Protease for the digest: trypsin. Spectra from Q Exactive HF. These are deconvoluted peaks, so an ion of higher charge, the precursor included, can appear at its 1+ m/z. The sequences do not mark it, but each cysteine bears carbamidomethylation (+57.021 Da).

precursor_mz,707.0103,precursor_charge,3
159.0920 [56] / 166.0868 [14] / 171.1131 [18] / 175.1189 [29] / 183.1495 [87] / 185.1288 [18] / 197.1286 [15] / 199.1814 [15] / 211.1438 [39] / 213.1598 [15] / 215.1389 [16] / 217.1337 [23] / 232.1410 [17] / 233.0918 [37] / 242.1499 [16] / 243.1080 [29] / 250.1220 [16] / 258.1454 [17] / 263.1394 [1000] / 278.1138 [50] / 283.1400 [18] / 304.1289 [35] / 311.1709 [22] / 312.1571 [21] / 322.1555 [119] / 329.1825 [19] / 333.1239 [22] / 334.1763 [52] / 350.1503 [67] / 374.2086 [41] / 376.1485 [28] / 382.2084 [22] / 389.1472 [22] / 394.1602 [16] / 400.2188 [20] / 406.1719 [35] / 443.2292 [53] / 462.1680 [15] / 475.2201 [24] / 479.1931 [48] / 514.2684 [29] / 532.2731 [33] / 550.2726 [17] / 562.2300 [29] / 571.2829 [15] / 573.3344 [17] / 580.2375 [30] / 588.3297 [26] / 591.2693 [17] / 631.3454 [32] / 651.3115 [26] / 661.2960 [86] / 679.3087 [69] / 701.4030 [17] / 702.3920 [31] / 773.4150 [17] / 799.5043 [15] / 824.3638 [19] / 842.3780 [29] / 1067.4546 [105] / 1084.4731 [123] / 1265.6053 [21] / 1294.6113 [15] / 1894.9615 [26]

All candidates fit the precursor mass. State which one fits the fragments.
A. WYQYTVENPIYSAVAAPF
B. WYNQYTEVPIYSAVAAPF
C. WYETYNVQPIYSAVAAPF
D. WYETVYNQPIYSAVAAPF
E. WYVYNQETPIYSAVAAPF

Candidate D: WYETVYNQPIYSAVAAPF. How many b and y ions match? 6 for A, 6 for B, 8 for C, 10 for D and 6 for E.

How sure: 99%
Assigned peaks: 263.1394 [y2+]; 1084.4731 [b8+]; 322.1555 [a2+]; 1067.4546 [b8-NH3+]; 183.1495 [int PI-CO]; 661.2960 [b5-H2O+]; 679.3087 [b5+]; 350.1503 [b2+]; 159.0920 [immonium W]; 334.1763 [y3+]; 278.1138 [int YN]; 479.1931 [b3+]; 374.2086 [int PIY]; 211.1438 [int PI]; 406.1719 [int YNQ]; 532.2731 [int PIYSA]; 631.3454 [int PIYSAV]; 580.2375 [b4+]; 842.3780 [b6+]; 562.2300 [b4-H2O+]; 243.1080 [int NQ]; 376.1485 [int YET-H2O]; 651.3115 [a5+]; 824.3638 [b6-H2O+]; 329.1825 [int SAVA]; 171.1131 [int AV]; 258.1454 [int SAV]; 394.1602 [int YET]; 242.1499 [int AVA]; 1294.6113 [b10+]; 166.0868 [y1+]